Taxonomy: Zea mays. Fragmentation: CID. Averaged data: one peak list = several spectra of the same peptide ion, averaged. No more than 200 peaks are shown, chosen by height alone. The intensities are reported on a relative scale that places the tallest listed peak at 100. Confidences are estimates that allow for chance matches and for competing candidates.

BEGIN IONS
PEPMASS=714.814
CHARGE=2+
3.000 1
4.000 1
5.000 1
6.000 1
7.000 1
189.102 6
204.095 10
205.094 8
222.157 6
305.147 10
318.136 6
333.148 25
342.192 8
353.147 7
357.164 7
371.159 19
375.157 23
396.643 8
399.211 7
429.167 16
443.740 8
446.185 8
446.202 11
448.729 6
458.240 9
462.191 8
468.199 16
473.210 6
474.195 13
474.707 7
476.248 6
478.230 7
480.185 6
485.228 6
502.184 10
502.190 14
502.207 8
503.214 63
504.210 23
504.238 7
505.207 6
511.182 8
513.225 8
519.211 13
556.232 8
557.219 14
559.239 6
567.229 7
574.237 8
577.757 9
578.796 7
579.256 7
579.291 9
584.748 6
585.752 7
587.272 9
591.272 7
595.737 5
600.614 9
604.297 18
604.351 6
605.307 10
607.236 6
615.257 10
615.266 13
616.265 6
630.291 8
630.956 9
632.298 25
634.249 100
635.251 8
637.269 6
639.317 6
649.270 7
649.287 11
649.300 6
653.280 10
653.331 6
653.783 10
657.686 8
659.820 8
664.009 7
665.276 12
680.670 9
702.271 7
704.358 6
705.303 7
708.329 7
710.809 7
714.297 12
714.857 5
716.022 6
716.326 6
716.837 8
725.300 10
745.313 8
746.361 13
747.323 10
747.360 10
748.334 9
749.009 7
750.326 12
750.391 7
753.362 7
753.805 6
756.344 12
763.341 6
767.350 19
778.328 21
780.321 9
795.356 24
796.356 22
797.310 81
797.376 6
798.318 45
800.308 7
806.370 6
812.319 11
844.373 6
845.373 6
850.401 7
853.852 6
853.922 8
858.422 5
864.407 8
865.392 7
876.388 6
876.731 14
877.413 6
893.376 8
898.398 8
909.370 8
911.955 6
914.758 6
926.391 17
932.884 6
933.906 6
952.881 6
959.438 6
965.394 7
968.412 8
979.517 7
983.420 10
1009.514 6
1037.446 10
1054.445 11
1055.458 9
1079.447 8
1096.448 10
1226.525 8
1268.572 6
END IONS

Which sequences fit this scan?
GFQEGLYMGAGGGAN
Confidence: 99%

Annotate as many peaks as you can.
634.249 y8; 797.310 y9; 503.214 y7; 798.318 y9+i; 333.148 b3; 632.298 b6; 795.356 b7; 504.210 y7+i; 375.157 y5; 796.356 b7+i; 778.328 b7-NH3; 767.350 a7; 604.297 a6; 926.391 b8; 429.167 y6-NH3; 502.190 b5-NH3; 615.266 b6-NH3; 519.211 b5; 1054.445 b10; 446.202 y6; 605.307 a6+i; 983.420 b9; 1096.448 y12; 204.095 y2; 1055.458 b10+i; 1079.447 y12-NH3; 909.370 b8-NH3; 462.191 b4; 893.376 y10-NH3; 205.094 b2; 635.251 y8+i; 898.398 a8; 965.394 b9-H2O; 318.136 y4; 505.207 y7+2i; 616.265 b6-NH3+i

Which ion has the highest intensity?
The peak at m/z 634.249 is the ion y8, which here means the last 8 residues (MGAGGGAN), charge 1+.

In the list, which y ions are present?
y2, y4, y5, y6, y7, y8, y9 and y12.

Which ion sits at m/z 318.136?
That's y4 at m/z 318.136, in other words the last 4 residues (GGAN), charge 1+.